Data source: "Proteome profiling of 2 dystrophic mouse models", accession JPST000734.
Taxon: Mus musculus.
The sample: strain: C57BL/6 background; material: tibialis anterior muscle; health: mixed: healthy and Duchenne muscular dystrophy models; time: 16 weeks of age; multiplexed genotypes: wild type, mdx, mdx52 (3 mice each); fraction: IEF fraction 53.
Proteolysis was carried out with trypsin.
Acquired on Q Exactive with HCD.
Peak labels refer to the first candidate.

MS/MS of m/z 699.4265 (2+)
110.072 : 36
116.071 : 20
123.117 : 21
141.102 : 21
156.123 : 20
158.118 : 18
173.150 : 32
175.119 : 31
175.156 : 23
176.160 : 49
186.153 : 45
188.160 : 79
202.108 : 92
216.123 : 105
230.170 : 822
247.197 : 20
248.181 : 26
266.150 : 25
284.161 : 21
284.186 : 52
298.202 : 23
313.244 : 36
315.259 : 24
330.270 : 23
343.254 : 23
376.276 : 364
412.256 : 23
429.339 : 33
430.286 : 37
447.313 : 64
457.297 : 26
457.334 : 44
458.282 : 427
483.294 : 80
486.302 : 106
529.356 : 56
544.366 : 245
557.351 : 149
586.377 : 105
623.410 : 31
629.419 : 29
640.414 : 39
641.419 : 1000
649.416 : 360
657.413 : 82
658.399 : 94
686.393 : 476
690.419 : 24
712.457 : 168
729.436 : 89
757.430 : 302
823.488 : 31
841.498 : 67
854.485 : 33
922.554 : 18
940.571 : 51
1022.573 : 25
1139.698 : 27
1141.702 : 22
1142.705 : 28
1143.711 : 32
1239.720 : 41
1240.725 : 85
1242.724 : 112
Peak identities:
ion	m/z
cleaved tag	230.17
internal-APP	266.15
y1	376.28
a1	430.29
y2	447.31
b1	458.28
a2	529.36
y3	544.37
b2	557.35
y4-H2O	623.41
y4	641.42
a3	658.40
b3	686.39
precursor-H2O++	690.42
y5	712.46
a4	729.44
b4	757.43
y6-H2O	823.49
y6	841.50
b5	854.49
y7-H2O	922.55
y7	940.57
b7	1022.57
Peptide call: [+229.1629]-K[+100.0160]VEAPPAK[+229.1629]
Confidence: very likely
Chemical formula: C58[13C]8H110N12[15N]2O18
Calculated monoisotopic mass: 1396.8332 Da
Matched intensity: 68%
Backbone bonds with an ion: 7 of 7
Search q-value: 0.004
Organism: Mus musculus
Observed mass: 1396.838 Da
Stretches of unproven order: none